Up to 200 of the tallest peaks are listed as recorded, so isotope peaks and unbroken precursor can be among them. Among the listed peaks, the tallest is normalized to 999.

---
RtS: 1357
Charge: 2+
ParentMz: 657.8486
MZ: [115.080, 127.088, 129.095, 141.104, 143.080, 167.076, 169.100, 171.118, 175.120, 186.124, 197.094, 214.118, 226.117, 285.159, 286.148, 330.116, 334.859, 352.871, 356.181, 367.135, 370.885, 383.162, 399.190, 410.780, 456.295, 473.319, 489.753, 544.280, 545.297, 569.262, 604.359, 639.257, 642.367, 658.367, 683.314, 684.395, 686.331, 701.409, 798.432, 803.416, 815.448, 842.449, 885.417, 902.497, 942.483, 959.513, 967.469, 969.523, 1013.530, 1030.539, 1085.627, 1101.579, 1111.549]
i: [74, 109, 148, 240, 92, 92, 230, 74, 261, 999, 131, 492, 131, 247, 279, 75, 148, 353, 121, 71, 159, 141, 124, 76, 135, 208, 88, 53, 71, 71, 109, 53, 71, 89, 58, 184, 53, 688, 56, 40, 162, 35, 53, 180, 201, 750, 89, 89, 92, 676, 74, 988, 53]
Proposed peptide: NVAAGSNPMGIKR [very high, 99%]
Modifications: none
Elemental formula: C54H95N19O17S
Calculated mass: 1313.6874 Da
Precursor error: -3.6 ppm
Matched intensity: 64%
Backbone bonds with an ion: 9 of 12
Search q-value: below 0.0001
Organism: Corynebacterium glutamicum
Neutral mass: 1313.683 Da
Residues the ladder does not order: N1-V2, G10-K12
Ions assigned:
| m/z | ion |
|---|---|
| 175.120 | y1 |
| 473.319 | y4 |
| 604.359 | y5 |
| 701.409 | y6 |
| 815.448 | y7 |
| 902.497 | y8 |
| 959.513 | y9 |
| 1030.539 | y10 |
| 1101.579 | y11 |
| 214.118 | b2 |
| 285.159 | b3 |
| 456.295 | y4-NH3 |
| 684.395 | y6-NH3 |
| 798.432 | y7-NH3 |
| 942.483 | y9-NH3 |
| 1013.530 | y10-NH3 |
| 197.094 | b2-NH3 |
| 186.124 | a2 |
| 143.080 | int AA |

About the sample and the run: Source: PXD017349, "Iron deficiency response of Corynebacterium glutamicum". Sample from Corynebacterium glutamicum ATCC 13032. Recorded for this sample: strain: ATCC 13032; genotype: wild type; material: cells; medium: glucose minimal medium; time: late exponential phase; treatment: regular iron; dose: 36 µM iron. Cleaved with trypsin. Tandem mass spectra were obtained on TripleTOF 6600.